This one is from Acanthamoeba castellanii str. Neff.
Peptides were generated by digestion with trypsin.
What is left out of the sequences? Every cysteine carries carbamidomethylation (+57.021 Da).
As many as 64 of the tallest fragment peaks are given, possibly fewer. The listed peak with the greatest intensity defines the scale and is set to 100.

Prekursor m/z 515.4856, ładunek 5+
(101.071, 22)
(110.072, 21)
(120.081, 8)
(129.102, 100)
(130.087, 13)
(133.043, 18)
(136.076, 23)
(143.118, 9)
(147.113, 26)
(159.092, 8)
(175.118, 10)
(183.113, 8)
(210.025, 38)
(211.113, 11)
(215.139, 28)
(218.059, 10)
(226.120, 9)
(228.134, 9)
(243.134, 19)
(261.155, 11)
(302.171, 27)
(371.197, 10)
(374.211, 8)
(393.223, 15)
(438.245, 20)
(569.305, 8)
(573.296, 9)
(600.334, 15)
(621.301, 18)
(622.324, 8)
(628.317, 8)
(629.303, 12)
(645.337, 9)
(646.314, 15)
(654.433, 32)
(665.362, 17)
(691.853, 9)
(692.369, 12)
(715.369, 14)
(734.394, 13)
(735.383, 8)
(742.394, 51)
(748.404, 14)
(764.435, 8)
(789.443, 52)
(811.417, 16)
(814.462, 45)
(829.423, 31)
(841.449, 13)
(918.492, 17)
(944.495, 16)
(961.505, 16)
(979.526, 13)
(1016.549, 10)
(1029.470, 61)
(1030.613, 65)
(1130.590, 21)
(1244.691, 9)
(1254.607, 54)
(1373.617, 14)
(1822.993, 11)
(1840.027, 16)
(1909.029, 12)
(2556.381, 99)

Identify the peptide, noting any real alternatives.
1. KATHAGVVQSVLKPSHAQITCVNK | 0.99

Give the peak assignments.
129.102: y1-18 | 1254.607: y11 | 147.113: y1 | 101.071: imm. Q | 110.072: imm. H | 438.245: b4 | 621.301: y5 | 133.043: imm. C(cam) | 665.362: b7 | 1840.027: b18 | 961.505: b10-18 | 748.404: y13^2 | 841.449: y15^2 | 734.394: y6 | 130.087: y1-17 | 979.526: b10 | 1909.029: y17 | 1822.993: b18-17 | 261.155: y2 | 211.113: b4-17^2 | 228.134: int. AGV | 691.853: y12^2 | 764.435: b8 | 374.211: b8-17^2 | 183.113: b2-17

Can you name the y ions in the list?
y1, y2, y5, y6, y11, y12, y13, y15 and y17.

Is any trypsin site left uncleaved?
1: after K1.